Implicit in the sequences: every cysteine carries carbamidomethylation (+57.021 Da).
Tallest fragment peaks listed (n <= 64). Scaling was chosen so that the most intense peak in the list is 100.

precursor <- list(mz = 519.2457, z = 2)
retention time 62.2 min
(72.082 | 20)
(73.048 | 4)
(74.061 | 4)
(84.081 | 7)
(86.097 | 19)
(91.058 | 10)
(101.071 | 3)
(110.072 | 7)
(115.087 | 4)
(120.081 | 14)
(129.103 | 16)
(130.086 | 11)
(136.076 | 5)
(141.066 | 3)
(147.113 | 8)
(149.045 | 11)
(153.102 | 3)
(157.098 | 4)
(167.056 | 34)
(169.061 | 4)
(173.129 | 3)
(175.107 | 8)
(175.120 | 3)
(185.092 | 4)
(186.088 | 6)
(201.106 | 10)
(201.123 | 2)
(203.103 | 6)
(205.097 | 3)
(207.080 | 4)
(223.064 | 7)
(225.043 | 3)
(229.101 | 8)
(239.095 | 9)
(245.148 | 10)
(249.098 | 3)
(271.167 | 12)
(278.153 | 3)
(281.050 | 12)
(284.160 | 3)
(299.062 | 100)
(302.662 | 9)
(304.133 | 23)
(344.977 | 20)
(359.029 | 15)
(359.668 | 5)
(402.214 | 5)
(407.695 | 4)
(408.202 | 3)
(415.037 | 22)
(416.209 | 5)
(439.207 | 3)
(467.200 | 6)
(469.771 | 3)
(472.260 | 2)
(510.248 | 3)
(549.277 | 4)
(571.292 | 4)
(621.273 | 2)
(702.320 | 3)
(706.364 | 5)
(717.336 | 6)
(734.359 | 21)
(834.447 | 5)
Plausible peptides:
1. ANSGHPGLPMG 0.99
Mods: none; Theoretical neutral mass: 1036.4760 Da; Mass error: +0.8 ppm; Matched intensity: 20%; Backbone bonds with an ion: 5 of 10; Organism: Staphylococcus aureus; Specificity: one end was not made by the enzyme; Residues whose order the peaks leave open: A1-N2, S3-H5, P6-G7, M10-G11
Peaks accounted for:
304.133: y3
734.359: b8
86.097: immonium L/I
110.072: immonium H
186.088: b2
467.200: b5
717.336: b8-NH3
416.209: b9++
706.364: a8
407.695: b9-NH3++
207.080: y2
571.292: y6
169.061: b2-NH3
439.207: a5
621.273: b7

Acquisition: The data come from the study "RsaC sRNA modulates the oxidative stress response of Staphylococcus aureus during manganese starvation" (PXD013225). Source species: Staphylococcus aureus. The sample: material: cytoplasmic proteins; method: label-free nanoLC-MS/MS. Digestion: trypsin.